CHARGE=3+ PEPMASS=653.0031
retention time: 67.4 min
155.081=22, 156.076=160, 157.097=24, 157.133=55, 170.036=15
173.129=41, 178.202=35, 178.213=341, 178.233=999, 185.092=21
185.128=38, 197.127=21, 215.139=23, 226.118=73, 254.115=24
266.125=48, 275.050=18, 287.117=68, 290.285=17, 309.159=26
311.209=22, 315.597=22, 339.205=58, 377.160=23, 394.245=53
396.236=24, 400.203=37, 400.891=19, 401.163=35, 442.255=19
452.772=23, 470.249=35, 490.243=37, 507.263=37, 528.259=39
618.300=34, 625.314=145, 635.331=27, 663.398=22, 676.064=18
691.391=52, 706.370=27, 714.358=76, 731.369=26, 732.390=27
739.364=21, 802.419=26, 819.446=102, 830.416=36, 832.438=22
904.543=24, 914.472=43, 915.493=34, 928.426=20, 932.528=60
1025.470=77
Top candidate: LAQLQHQLPSSEPGALMH (0.99)
Modifications: none | Chemical formula: C85H137N25O26S | Mass error: -0.6 ppm | Explained intensity: 31% | Bond coverage: 10 of 17 | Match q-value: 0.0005 | Peptide ends: one end was not made by the enzyme | Order not fixed by the main ion series: L1-A2, Q3-H6, S10-E12, G14-A15
Peak assignments:
156.076 y1 +H
287.117 y2 +M
400.203 y3 +L
528.259 y5 +GA
625.314 y6 +P
928.426 y9 +SSE
1025.470 y10 +P
185.128 b2 +LA
691.391 b6
819.446 b7 +Q
932.528 b8 +L
802.419 b7-NH3
706.370 b13-H2O²⁺
157.133 a2
226.118 int(PGA)
339.205 int(QLP)
401.163 int(PSSE)

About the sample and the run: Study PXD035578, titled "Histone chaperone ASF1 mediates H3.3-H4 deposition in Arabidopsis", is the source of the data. In terms of species, the sample is from Arabidopsis thaliana. Protease used: trypsin. Spectra were acquired by HCD fragmentation.